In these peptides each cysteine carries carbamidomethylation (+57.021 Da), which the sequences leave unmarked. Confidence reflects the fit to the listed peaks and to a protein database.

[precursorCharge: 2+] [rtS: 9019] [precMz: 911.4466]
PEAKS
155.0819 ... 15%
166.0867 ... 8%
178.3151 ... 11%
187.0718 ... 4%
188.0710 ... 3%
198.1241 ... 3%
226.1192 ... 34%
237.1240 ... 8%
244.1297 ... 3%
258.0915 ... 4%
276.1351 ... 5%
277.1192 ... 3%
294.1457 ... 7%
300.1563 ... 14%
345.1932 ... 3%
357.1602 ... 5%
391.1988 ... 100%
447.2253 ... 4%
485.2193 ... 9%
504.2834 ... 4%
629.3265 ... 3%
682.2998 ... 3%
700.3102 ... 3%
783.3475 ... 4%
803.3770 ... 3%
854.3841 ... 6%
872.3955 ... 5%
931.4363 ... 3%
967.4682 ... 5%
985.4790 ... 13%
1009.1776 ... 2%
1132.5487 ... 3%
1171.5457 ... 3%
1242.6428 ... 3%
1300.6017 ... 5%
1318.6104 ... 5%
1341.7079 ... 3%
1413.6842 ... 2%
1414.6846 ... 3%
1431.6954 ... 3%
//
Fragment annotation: 155.0819 is int(PG), 166.0867 is y1, 187.0718 is b2, 226.1192 is int(PGA), 237.1240 is y2, 258.0915 is int(PC), 276.1351 is y3-H2O, 294.1457 is y3, 300.1563 is b3, 357.1602 is int(PCV), 391.1988 is y4, 447.2253 is b4, 485.2193 is int(PCVQ), 504.2834 is y5, 803.3770 is b7, 931.4363 is b8, 1300.6017 is b13-H2O, 1318.6104 is b13, 1413.6842 is b14-H2O, 1414.6846 is b14-H2O M+1, 1431.6954 is b14
Best candidate: DALFPCVQGGTTAIPGAF [near certain, 99%]
Elemental formula: C82H124N20O25S | Calculated monoisotopic mass: 1820.8767 Da | Error: +1.1 ppm | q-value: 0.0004 | Protein's organism: Homo sapiens | Measured neutral mass: 1820.879 Da | Order not shown by the fragments: D1-A2, P5-V7, G9-A13

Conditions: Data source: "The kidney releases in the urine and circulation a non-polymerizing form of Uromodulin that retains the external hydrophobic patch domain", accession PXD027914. The biological source of the sample is Homo sapiens. Recorded for this sample: method: Orbitrap Fusion Lumos, chymotrypsin digest, EThcD. Proteins were subjected to digestion with chymotrypsin. The peptide ions were fragmented by HCD.